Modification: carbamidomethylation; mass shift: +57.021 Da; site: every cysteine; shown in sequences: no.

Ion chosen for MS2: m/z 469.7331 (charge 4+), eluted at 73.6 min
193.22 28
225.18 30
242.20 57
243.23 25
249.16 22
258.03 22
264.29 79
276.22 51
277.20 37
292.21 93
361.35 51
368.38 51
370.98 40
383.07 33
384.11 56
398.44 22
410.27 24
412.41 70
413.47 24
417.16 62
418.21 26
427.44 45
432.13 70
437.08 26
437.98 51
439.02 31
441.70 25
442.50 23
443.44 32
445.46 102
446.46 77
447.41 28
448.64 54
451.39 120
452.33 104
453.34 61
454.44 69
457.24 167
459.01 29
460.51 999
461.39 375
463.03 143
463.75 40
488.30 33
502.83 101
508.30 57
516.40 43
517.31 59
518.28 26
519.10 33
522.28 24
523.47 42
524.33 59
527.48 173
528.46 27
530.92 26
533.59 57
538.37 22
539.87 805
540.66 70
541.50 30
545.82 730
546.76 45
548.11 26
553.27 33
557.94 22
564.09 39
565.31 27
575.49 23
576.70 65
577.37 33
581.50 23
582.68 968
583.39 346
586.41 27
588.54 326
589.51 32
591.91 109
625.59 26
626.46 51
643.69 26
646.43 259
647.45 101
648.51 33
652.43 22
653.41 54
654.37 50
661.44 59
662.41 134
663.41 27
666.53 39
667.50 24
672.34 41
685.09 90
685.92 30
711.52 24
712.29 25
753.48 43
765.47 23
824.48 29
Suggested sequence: LQEHWEEALSHVNQR
Estimated confidence: 0.99
Mods: none
Calculated monoisotopic mass: 1874.9024 Da
Mass error: +0.5 ppm
Matched intensity: 22%
Neutral mass: 1874.903 Da
Fragment matches: 417.16 = y3, 653.41 = y5, 463.03 = y8^2, 527.48 = y9^2, 591.91 = y10^2, 685.09 = y11^2, 457.24 = y11^3, 502.83 = y12^3, 545.82 = y13^3, 588.54 = y14^3, 242.20 = b2, 508.30 = b4

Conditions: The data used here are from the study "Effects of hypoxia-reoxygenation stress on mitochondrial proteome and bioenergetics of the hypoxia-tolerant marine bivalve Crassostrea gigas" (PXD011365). Sample species: Magallana gigas. Conditions of this sample: material: gill mitochondria; extract: phosphoprotein-enriched mitochondrial proteins. The protein sample was treated with trypsin for digestion. For these spectra the fragmentation method was CID. MS2 resolution: low (0.5 m/z tolerance).